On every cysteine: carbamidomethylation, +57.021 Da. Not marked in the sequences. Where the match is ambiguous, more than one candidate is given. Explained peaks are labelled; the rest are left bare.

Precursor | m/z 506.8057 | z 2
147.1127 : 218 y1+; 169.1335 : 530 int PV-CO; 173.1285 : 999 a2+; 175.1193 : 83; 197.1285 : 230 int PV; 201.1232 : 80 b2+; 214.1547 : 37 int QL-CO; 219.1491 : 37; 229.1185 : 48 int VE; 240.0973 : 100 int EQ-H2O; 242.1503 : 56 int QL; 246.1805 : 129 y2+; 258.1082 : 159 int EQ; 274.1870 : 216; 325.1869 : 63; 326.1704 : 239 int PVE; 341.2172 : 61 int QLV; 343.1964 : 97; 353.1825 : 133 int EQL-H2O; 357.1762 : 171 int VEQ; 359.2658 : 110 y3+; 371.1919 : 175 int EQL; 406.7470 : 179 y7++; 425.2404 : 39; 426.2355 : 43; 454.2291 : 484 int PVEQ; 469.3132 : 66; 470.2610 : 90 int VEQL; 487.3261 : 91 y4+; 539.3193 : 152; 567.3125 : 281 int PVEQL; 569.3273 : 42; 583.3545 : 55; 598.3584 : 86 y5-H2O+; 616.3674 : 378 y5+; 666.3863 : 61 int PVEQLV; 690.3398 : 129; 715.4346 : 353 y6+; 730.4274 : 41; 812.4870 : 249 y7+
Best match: SIPVEQLVK (confidence 0.99)
Modified residues: none
Matched intensity: 84%
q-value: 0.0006
Measured neutral mass: 1011.597 Da
Probably co-isolated: KGVAINFVTAEDVR (3+), giving y1+ 175.12, y2+ 274.19, b5+ 469.31, b6+ 583.35, y6+ 690.34, b7+ 730.43

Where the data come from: The biological material was derived from Madurella mycetomatis. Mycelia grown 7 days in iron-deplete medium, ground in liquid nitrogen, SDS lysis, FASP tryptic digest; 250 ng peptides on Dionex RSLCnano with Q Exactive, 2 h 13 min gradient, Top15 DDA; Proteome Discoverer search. Protein cleavage by trypsin. Instrument and fragmentation method: Q Exactive, HCD.